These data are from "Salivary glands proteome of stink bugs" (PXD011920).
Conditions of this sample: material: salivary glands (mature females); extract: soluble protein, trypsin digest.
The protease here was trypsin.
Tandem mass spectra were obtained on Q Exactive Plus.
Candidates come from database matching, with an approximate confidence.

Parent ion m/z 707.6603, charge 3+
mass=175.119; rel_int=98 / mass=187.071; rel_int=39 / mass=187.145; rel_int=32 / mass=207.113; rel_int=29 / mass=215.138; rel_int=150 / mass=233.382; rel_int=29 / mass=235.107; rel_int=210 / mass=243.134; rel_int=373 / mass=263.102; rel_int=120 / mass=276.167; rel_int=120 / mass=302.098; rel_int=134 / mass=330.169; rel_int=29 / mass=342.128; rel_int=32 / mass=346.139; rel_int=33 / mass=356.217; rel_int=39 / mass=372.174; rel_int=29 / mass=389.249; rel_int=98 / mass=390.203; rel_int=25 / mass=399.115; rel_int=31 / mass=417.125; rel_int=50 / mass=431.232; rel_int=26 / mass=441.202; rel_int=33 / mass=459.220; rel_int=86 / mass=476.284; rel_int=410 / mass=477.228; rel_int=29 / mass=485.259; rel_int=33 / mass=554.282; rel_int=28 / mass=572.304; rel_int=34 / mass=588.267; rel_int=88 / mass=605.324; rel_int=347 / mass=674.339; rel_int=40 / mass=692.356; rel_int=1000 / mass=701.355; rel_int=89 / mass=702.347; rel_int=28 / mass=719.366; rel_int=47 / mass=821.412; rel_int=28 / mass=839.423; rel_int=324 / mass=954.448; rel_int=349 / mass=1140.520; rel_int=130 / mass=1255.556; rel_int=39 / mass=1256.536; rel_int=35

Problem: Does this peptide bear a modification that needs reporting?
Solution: No, there is none to report.

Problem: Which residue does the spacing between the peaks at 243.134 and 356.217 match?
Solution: Peak-to-peak difference 113.083; matches leucine or isoleucine (L/I), residue mass 113.084.

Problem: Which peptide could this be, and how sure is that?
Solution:
#1 IEIESFFDGEDFSESLTR	almost certain, 99%

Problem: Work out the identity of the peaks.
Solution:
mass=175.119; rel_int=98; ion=y1 / mass=187.071; rel_int=39; ion=int(GE) / mass=187.145; rel_int=32; ion=? / mass=207.113; rel_int=29; ion=int(SF-CO) / mass=215.138; rel_int=150; ion=a2 / mass=233.382; rel_int=29; ion=? / mass=235.107; rel_int=210; ion=int(SF) / mass=243.134; rel_int=373; ion=b2 / mass=263.102; rel_int=120; ion=int(FD) / mass=276.167; rel_int=120; ion=y2 / mass=302.098; rel_int=134; ion=int(DGE) / mass=330.169; rel_int=29; ion=? / mass=342.128; rel_int=32; ion=? / mass=346.139; rel_int=33; ion=? / mass=356.217; rel_int=39; ion=b3 / mass=372.174; rel_int=29; ion=int(EIE) / mass=389.249; rel_int=98; ion=y3 / mass=390.203; rel_int=25; ion=? / mass=399.115; rel_int=31; ion=? / mass=417.125; rel_int=50; ion=int(DGED) / mass=431.232; rel_int=26; ion=? / mass=441.202; rel_int=33; ion=? / mass=459.220; rel_int=86; ion=? / mass=476.284; rel_int=410; ion=y4 / mass=477.228; rel_int=29; ion=? / mass=485.259; rel_int=33; ion=b4 / mass=554.282; rel_int=28; ion=b5-H2O / mass=572.304; rel_int=34; ion=? / mass=588.267; rel_int=88; ion=? / mass=605.324; rel_int=347; ion=y5 / mass=674.339; rel_int=40; ion=y6-H2O / mass=692.356; rel_int=1000; ion=y6 / mass=701.355; rel_int=89; ion=b6-H2O / mass=702.347; rel_int=28; ion=? / mass=719.366; rel_int=47; ion=b6 / mass=821.412; rel_int=28; ion=y7-H2O / mass=839.423; rel_int=324; ion=y7 / mass=954.448; rel_int=349; ion=y8 / mass=1140.520; rel_int=130; ion=y10 / mass=1255.556; rel_int=39; ion=y11 / mass=1256.536; rel_int=35; ion=?

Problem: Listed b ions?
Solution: b2, b3, b4 and b6.

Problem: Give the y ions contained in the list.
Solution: y1, y2, y3, y4, y5, y6, y7, y8, y10 and y11.

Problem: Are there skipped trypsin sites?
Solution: No missed cleavages.